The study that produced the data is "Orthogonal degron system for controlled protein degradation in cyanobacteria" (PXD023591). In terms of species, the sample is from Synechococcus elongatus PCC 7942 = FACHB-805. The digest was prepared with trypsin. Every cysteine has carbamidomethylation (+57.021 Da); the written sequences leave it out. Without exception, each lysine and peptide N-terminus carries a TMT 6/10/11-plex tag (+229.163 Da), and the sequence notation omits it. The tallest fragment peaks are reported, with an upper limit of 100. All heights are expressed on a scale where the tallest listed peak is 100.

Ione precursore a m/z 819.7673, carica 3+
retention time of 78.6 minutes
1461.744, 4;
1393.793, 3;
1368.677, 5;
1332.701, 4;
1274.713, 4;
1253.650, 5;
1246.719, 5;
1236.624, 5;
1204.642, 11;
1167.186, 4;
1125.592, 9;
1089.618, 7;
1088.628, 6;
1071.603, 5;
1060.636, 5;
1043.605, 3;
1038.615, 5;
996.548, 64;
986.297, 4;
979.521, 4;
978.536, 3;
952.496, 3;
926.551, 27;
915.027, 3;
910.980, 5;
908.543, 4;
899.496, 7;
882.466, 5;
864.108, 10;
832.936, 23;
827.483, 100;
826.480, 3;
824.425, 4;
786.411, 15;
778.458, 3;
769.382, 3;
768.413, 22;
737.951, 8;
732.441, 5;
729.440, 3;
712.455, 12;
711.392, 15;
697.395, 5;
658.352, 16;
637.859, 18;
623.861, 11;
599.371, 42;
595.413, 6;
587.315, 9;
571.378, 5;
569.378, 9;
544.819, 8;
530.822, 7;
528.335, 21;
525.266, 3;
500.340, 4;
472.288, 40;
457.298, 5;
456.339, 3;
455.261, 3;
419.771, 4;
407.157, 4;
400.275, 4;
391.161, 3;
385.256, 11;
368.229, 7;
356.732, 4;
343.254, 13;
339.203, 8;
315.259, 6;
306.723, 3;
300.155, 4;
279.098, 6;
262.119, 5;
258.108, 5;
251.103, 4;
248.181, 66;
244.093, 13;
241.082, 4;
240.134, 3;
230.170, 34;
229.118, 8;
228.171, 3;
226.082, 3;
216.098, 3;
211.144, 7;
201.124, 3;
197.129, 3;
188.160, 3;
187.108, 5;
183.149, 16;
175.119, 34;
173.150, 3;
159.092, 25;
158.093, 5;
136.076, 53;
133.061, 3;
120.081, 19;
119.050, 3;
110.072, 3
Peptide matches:
* IGGAALDVYDQEPLQADSPLR (prob. 99%)
Chemical formula: C105[13C]4H174N27[15N]O36
Theoretical neutral mass: 2456.2750 Da
Error: +2.1 ppm
Explained intensity: 65%
Cleavages seen: 19 of 20
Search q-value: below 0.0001
Organism: Synechococcus elongatus
Neutral mass: 2456.280 Da
Fragment matches:
  136.076 imm. Y
  158.093 y1-NH3
  175.119 y1
  183.149 internal PL-CO
  201.124 internal LD-CO
  211.144 internal PL
  216.098 internal DQ-CO
  229.118 internal LD
  230.170 tag ion
  244.093 internal DQ
  251.103 internal YD-CO
  258.108 internal QE
  279.098 internal YD
  300.155 internal ALD
  315.259 a1
  339.203 internal PLQ
  343.254 b1
  368.229 y3-NH3
  385.256 y3
  400.275 b2
  407.157 internal YDQ
  455.261 y4-NH3
  457.298 b3
  472.288 y4
  500.340 a4
  525.266 internal PLQAD
  528.335 b4
  571.378 a5
  587.315 y5
  599.371 b5
  658.352 y6
  712.455 b6
  769.382 y7-NH3
  786.411 y7
  827.483 b7
  882.466 y8-NH3
  899.496 y8
  908.543 b8-H2O
  926.551 b8
  978.536 y9-H2O
  979.521 y9-NH3
  996.548 y9
  1071.603 b9-H2O
  1089.618 b9
  1125.592 y10
  1204.642 b10
  1236.624 y11-NH3
  1253.650 y11
  1332.701 b11
  1368.677 y12
  1461.744 b12